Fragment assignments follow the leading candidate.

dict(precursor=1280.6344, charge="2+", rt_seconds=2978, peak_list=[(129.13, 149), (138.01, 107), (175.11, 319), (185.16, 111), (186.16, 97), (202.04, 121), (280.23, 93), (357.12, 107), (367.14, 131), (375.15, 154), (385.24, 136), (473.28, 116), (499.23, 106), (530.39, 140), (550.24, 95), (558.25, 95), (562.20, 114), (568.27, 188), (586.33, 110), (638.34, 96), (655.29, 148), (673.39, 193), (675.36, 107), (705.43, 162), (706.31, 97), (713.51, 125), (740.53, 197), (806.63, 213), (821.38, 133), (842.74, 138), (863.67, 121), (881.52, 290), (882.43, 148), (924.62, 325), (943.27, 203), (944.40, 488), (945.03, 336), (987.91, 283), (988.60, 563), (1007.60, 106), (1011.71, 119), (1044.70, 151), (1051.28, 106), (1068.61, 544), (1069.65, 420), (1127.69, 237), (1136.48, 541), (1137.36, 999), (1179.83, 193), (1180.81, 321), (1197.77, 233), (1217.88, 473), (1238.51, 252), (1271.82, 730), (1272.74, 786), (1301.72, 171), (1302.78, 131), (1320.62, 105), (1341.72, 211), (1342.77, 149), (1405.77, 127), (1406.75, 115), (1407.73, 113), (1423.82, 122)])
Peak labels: 175.11 -> y1 +R, 530.39 -> y5, 740.53 -> y7 +PL, 924.62 -> y9 +PS, 1011.71 -> y10 +S, 1068.61 -> y11 +G, 1341.72 -> y14 +ASD, 944.40 -> y19++, 1044.70 -> y21++ +IS, 1136.48 -> y23++ +PS, 202.04 -> b2 +NS, 586.33 -> b6, 673.39 -> b7 +S, 185.16 -> b2-NH3, 568.27 -> b6-H2O, 655.29 -> b7-H2O, 558.25 -> a6, 473.28 -> b5 or y4, 1271.82 -> precursor-H2O++, 1069.65 -> y11 iso1, 1342.77 -> y14 iso1
Leading candidate: NSSPSISPNTSFASDGSPSPLGGIKR - 0.90
Modifications: none; Formula: C108H174N32O40; Calculated monoisotopic mass: 2559.2565 Da; Share of listed intensity explained: 38%; Backbone bonds with an ion: 12 of 25; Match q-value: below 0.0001; Protein's organism: Mus musculus; Residues the ladder does not order: N1-S2, P4-S5, P8-F12, A13-D15, P18-S19, P20-L21, G22-K25

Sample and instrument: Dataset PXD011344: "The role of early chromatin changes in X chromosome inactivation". Derived from Mus musculus. Recorded for this sample: strain: TX1072 female embryonic stem cell line or derived clone; material: embryonic stem cell nuclear extract; extract: anti-FLAG immunoprecipitation, on-bead digest. Proteins were cut into peptides with trypsin. Setup: Orbitrap Fusion, HCD. Fragment m/z values are accurate only to about 0.5.